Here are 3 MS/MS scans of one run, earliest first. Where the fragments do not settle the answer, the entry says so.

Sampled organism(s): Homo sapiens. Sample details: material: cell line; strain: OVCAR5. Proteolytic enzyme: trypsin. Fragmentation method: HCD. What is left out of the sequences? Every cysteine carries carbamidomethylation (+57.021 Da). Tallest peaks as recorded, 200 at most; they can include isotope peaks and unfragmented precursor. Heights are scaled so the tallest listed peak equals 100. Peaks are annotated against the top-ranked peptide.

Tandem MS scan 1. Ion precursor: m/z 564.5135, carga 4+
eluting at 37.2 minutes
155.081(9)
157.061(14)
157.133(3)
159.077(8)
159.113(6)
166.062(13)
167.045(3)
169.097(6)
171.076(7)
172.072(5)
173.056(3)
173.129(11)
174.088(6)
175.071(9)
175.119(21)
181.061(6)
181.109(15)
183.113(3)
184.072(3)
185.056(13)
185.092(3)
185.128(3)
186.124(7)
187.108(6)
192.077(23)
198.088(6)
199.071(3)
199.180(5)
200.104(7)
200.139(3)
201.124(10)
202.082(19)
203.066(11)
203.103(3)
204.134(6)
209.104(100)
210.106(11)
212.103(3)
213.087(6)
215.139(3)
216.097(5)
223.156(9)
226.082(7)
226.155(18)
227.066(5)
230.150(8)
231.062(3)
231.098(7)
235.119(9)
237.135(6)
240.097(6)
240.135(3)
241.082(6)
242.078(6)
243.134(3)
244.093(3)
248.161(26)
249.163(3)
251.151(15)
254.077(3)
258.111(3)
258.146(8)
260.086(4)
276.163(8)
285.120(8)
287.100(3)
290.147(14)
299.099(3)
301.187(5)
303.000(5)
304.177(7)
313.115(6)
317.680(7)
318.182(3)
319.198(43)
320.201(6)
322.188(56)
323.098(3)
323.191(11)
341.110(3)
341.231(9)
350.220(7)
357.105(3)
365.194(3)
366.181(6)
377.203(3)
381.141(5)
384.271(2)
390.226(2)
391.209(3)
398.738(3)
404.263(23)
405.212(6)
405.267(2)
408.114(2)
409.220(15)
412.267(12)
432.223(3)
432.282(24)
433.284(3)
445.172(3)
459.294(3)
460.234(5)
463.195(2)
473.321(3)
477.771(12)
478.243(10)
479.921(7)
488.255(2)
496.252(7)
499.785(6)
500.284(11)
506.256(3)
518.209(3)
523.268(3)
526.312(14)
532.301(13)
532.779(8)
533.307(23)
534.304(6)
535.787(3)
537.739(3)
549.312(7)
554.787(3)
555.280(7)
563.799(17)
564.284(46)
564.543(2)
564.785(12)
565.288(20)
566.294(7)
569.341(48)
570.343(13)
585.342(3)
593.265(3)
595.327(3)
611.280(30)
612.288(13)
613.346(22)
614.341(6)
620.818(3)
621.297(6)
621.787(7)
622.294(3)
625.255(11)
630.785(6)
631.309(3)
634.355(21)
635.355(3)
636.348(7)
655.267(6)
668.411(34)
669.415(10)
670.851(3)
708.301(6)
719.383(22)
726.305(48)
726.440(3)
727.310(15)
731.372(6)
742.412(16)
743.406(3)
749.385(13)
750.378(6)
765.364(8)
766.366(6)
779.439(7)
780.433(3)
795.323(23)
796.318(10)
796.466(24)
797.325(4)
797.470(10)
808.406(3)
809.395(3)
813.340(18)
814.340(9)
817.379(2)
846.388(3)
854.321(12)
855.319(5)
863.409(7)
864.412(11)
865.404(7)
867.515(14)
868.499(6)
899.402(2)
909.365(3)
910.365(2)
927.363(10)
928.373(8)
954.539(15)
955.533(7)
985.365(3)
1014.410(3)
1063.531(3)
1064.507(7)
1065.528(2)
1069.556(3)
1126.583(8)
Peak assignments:
y2: 248.161
y3: 319.198
y4: 432.282
y5: 569.341
y6: 668.411
y7: 796.466
y7²⁺: 398.738
y9: 954.539
y9²⁺: 477.771
y10: 1069.556
y11: 1126.583
y15²⁺: 765.364
b2: 209.104
b3: 322.188
b4: 409.220
b5: 496.252
b6: 611.280
b7: 726.305
b8: 813.340
b10: 1014.410
y2-H2O: 230.150
y3-H2O: 301.187
y7-NH3: 779.439
y7-NH3²⁺: 390.226
y11-H2O²⁺: 554.787
y11-NH3²⁺: 555.280
b3-H2O: 304.177
b4-H2O: 391.209
b5-H2O: 478.243
b6-H2O: 593.265
b7-H2O: 708.301
b8-H2O: 795.323
b9-H2O: 909.365
a2: 181.109
int SS-H2O: 157.061
int IA-CO: 157.133
int SA: 159.077
int N(+0.98)G: 173.056
int LS-CO: 173.129
int SN-CO: 174.088
int SS: 175.071
int LS-H2O: 183.113
int SN-H2O: 184.072
int SD-H2O: 185.056
int IA: 185.128
int AQ: 200.104
int LS: 201.124
int SN: 202.082
int SD: 203.066
int HL-CO: 223.156
int DD: 231.062
int VH: 237.135
int SN(+0.98)G-H2O: 242.078
int HL: 251.151
int SN(+0.98)G: 260.086
int VHI: 350.220
int QVH: 365.194
b2 13C: 210.106
y2 13C: 249.163
y3 13C: 320.201
b3 13C: 323.191
y4 13C: 433.284
y5 13C: 570.343
b6 13C: 612.288
y6 13C: 669.415
b7 13C: 727.310
y7 13C: 797.470
b8 13C: 814.340
b9-H2O 13C: 910.365
First choice: AHLSSDDSNSN(+0.98)GDSAQVHIATK
Confidence: fair, 75%
Competing matches: AHLSSDDSNSNGDSAQVHIATK via the M+1 peak (speculative, 15%); AHLSSDDSN(+0.98)SNGDSAQVHIATK (speculative, 10%)
Protein's organism: Homo sapiens
Measured neutral mass: 2254.025 Da

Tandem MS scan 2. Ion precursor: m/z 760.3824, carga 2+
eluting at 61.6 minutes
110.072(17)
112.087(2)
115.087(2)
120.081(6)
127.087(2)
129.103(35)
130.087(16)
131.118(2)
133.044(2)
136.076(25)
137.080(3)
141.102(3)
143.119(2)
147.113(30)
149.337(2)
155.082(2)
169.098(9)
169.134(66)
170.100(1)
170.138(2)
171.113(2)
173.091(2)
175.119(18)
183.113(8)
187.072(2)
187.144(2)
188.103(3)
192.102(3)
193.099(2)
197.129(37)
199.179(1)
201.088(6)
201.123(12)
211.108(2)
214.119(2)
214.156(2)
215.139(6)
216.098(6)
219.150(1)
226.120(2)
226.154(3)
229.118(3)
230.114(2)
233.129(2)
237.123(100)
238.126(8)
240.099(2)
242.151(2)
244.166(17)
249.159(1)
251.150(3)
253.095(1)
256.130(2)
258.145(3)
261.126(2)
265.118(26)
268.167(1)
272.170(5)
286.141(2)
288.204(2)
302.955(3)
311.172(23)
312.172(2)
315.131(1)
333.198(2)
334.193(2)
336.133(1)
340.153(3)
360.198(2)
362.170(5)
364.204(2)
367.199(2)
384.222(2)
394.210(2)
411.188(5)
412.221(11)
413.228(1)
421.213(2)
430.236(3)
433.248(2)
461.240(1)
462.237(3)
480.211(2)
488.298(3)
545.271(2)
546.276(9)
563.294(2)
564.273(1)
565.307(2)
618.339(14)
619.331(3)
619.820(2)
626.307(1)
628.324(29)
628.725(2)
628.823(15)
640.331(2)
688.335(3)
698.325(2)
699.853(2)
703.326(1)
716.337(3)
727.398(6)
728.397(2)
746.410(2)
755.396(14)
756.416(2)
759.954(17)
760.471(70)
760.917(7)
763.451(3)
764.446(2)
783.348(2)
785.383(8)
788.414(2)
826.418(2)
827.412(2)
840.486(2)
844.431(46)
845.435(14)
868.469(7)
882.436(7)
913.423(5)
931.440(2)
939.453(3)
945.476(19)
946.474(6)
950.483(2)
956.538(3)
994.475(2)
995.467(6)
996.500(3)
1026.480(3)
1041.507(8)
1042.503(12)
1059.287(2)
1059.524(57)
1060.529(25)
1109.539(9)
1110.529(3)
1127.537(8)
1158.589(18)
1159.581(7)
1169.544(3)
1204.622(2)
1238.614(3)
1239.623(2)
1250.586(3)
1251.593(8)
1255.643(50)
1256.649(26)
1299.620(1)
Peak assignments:
y1: 147.113
y3: 462.237
y4: 618.339
y6: 844.431
y7: 945.476
y8: 1059.524
y9: 1158.589
y10: 1255.643
y10²⁺: 628.324
b2: 265.118
b3: 362.170
b4: 461.240
y1-H2O: 129.103
y1-NH3: 130.087
y2-H2O: 258.145
y6-H2O: 826.418
y6-NH3: 827.412
y8-NH3: 1042.503
y10-NH3: 1238.614
b9-NH3: 1041.507
a2: 237.123
int PV-CO: 169.134
int NT-CO: 188.103
int PV: 197.129
int VN: 214.119
int NT: 216.098
int PVN: 311.172
int PVNT: 412.221
int PERWE: 698.325
R-NH3 immonium: 112.087
Y immonium: 136.076
Y immonium 13C: 137.080
int PV-CO 13C: 170.138
a2 13C: 238.126
int PVN 13C: 312.172
int PVNT 13C: 413.228
y10²⁺ 13C: 628.823
y6 13C: 845.435
y7 13C: 946.474
y8 13C: 1060.529
y10-NH3 13C: 1239.623
y10 13C: 1256.649
First choice: TYPVNTPERWEK
Confidence: firm, 99%
Elemental formula: C69H102N18O21
Protein's organism: Homo sapiens
Measured neutral mass: 1518.750 Da

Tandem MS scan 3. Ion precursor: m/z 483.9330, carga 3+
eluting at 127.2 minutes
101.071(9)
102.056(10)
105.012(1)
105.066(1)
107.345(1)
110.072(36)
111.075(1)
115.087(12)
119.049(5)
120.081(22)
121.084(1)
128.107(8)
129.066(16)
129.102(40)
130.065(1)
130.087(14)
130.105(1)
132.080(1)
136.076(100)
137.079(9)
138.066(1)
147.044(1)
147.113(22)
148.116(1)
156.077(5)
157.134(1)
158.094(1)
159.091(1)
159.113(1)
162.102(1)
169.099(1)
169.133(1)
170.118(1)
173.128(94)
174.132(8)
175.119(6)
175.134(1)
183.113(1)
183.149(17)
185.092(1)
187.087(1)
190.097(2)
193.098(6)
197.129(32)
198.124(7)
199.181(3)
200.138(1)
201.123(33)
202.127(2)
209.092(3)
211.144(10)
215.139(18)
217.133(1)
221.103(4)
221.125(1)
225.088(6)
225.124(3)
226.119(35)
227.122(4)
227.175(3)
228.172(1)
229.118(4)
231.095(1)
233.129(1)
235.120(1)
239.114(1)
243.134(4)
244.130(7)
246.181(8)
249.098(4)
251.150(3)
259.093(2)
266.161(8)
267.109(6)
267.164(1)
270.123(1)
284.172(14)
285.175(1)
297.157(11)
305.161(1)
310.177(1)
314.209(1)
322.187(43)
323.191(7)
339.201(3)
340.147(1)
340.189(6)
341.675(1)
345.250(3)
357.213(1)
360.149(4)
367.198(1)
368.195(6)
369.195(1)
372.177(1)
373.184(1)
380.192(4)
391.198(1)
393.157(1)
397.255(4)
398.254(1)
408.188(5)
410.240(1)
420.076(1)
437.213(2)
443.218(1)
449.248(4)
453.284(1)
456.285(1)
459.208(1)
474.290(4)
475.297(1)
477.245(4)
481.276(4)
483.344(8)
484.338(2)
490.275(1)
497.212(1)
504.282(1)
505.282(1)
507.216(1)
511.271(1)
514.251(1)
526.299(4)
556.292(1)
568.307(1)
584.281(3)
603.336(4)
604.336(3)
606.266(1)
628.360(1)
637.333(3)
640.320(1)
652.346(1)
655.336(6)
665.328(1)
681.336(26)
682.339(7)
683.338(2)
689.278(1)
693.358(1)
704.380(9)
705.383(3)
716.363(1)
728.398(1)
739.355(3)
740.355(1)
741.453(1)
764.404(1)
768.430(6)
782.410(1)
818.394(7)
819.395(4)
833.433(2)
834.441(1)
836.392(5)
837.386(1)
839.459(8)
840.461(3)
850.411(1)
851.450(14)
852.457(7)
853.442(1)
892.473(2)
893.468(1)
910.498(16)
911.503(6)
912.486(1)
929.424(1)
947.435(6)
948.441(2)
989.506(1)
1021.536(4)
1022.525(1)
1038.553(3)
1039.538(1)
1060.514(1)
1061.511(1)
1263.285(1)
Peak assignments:
y1: 147.113
y2: 284.172
y3: 397.255
y4: 526.299
y5: 655.336
y6: 768.430
y7: 839.459
y8: 910.498
y9: 1038.553
y10²⁺: 568.307
b2: 201.123
b3: 314.209
y1-H2O: 129.102
y1-NH3: 130.087
y2-H2O: 266.161
y5-H2O: 637.333
y8-H2O: 892.473
y9-NH3: 1021.536
y9-NH3²⁺: 511.271
b2-H2O: 183.113
a2: 173.128
int PQA: 297.157
int LPQ: 339.201
int PQAA: 368.195
int LEE: 372.177
int EIH: 380.192
int LPQA: 410.240
int PQAAL: 481.276
Q immonium: 101.071
E immonium: 102.056
H immonium: 110.072
H immonium 13C: 111.075
y1-H2O 13C: 130.105
y1 13C: 148.116
a2 13C: 174.132
a2 13C2: 175.134
b2 13C: 202.127
y2-H2O 13C: 267.164
y2 13C: 285.175
int PQAA 13C: 369.195
y7 13C: 840.461
y8 13C: 911.503
First choice: SILPQAALEEIHK via the M+1 peak
Confidence: good, 85%
Competing matches: SILPQ(+0.98)AALEEIHK (speculative, 5%)
Either deamidation, or the instrument picked a heavier isotope.
Elemental formula: C65H109N17O20
Protein's organism: Homo sapiens
Measured neutral mass: 1448.777 Da (M+1 peak)